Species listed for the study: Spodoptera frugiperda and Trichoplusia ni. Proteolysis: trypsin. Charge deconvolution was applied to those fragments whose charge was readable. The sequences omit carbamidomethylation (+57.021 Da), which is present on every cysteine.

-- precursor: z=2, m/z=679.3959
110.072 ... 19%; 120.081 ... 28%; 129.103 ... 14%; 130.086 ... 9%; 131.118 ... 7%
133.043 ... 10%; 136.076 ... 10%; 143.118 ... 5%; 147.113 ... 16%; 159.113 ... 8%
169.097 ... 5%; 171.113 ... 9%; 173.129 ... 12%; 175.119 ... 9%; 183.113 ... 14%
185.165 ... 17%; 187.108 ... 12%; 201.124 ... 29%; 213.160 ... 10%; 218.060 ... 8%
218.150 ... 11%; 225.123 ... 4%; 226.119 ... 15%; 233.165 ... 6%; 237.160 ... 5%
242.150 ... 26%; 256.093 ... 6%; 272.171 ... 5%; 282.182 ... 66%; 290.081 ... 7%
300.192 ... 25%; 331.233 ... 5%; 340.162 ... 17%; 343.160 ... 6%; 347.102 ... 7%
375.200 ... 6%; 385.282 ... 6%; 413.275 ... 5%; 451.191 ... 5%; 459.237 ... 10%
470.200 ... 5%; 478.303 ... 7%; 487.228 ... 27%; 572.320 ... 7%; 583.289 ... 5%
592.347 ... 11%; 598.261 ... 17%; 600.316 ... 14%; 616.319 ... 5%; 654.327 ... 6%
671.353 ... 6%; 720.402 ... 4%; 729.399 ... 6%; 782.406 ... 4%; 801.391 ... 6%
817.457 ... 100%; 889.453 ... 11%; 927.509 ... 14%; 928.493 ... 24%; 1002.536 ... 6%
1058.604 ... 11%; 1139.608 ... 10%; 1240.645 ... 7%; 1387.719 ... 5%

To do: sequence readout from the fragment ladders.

Precursor (2+) at m/z 679.3959: neutral mass 1356.777 Da.

The y series goes from the C-terminus, and its starting value is water plus a proton (19.018):
y1 147.113: +128.095 = K
y2 218.150: +71.037 = A
y3 331.233: +113.083 = L/I
y4 478.303: +147.070 = F
y5 592.347: +114.044 = N
y6 720.402: +128.055 = Q
y7 817.457: +97.055 = P
y9 1058.604: +241.147 = possibly L/I + Q
From the last y ion to the intact peptide (MH+): 299.18 = possibly L/I + W

Beginning at a proton (1.007), read the b ions from the N-terminus:
b2 201.124: +200.117 = possibly L/I + S, or T + V
b3 300.192: +99.068 = V
b4 413.275: +113.083 = L/I

Between the cleavages of b 413.275 and y 817.457, by the precursor mass: 128.06 = Q

Combined: [200.117]VLQPQNFLAK. These steps give only the mass of each gap. Read L as L or I.

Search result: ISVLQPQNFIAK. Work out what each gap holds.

200.117: IS, 200.116 by calculation
Total: 1356.777 Da calculated, 1356.777 Da from the precursor.

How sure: 99%
Fragment matches: 120.081 imm F, 129.103 y1-H2O, 130.086 y1-NH3, 147.113 y1, 159.113 int. SV-CO, 169.097 int. SV-H2O, 173.129 a2, 183.113 b2-H2O, 185.165 int. VL-CO, 187.108 int. SV, 201.124 b2, 213.160 int. VL, 218.150 y2, 226.119 int. QP, 242.150 int. LQ, 282.182 b3-H2O, 300.192 b3, 331.233 y3, 340.162 int. PQN, 375.200 int. NFI, 385.282 a4, 413.275 b4, 478.303 y4, 487.228 int. PQNF, 592.347 y5, 600.316 int. PQNFI, 671.353 int. PQNFIA, 720.402 y6, 817.457 y7, 928.493 y8-NH3, 1058.604 y9